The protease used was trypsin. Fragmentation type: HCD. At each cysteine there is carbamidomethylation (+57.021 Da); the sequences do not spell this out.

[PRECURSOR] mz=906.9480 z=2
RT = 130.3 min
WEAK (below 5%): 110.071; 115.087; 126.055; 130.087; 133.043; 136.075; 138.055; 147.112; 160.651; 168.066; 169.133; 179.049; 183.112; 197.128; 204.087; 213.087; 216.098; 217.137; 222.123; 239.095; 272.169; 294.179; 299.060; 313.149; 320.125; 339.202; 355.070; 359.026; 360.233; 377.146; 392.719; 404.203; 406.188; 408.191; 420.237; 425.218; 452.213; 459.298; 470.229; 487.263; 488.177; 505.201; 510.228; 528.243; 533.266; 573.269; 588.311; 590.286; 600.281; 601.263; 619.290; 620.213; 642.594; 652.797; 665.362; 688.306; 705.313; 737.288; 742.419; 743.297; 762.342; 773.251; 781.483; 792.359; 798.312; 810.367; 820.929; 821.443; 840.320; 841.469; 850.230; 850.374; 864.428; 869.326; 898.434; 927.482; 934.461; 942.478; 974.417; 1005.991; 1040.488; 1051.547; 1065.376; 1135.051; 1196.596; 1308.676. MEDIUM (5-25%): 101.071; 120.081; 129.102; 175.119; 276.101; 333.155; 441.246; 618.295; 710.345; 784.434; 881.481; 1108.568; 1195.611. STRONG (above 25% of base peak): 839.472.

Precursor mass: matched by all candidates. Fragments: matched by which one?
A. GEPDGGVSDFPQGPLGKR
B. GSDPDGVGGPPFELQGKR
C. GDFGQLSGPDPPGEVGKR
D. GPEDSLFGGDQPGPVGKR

C, i.e. GDFGQLSGPDPPGEVGKR. Matched b and y fragment ions: 2 for A, 2 for B, 17 for C and 3 for D.

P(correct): 99%
Fragment assignments:
101.071 immonium Q
120.081 immonium F
175.119 y1
213.087 internal PD
320.125 b3
333.155 internal FGQ
360.233 y3
377.146 b4
459.298 y4
488.177 b5-NH3
505.201 b5
600.281 b6-H2O
601.263 b6-NH3
618.295 b6
688.306 b7-NH3
705.313 b7
742.419 y7
762.342 b8
820.929 y16²⁺
839.472 y8
898.434 precursor-NH3²⁺
974.417 b10
1051.547 y10
1108.568 y11
1195.611 y12
1308.676 y13